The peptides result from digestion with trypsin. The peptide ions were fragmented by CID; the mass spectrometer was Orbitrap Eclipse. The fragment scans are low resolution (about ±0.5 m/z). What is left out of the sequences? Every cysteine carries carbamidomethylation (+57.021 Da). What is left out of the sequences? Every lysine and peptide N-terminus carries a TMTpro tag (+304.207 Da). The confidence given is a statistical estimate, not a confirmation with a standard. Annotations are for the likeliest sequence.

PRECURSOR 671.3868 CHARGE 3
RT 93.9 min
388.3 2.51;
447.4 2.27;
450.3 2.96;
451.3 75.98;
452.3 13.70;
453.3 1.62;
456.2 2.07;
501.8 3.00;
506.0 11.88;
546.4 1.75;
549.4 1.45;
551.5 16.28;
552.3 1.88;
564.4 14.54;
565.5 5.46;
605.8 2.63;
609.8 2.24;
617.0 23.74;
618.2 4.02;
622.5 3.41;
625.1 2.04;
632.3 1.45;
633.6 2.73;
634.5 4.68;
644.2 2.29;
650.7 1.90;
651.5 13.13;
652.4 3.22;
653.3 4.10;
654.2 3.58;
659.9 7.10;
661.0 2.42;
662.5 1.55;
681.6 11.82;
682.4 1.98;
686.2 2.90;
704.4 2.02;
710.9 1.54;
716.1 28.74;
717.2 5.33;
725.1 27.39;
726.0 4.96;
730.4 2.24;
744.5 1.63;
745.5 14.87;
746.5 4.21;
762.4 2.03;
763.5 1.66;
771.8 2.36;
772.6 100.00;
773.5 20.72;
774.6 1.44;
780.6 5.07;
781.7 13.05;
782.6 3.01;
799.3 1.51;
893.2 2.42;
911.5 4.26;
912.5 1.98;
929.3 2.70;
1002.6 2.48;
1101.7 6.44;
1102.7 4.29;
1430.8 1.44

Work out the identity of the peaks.
  451.3 y1
  564.4 y2
  651.5 y3
  780.6 y4
  911.5 y5
  456.2 y5++
  506.0 y6++
  745.5 b4
  1002.6 b6
  501.8 b6++
  1101.7 b7
  551.5 b7++
  617.0 b8++
  681.6 b9++
  725.1 b10++
  781.7 b11++
  762.4 y4-H2O
  716.1 b10-H2O++
  772.6 b11-H2O++
  452.3 y1 13C
  565.5 y2 13C
  652.4 y3 13C
  746.5 b4 13C
  912.5 y5 13C
  1102.7 b7 13C

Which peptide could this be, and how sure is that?
LVDLPCVMESLK
How sure: secure

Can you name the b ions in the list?
b4, b6, b7, b8, b9, b10 and b11.

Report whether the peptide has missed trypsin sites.
Missed cleavages: none.

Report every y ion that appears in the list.
y1, y2, y3, y4, y5 and y6.

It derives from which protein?
Transcription initiation factor TFIID subunit 7 (TAF7, Q15545), residues 67 to 78.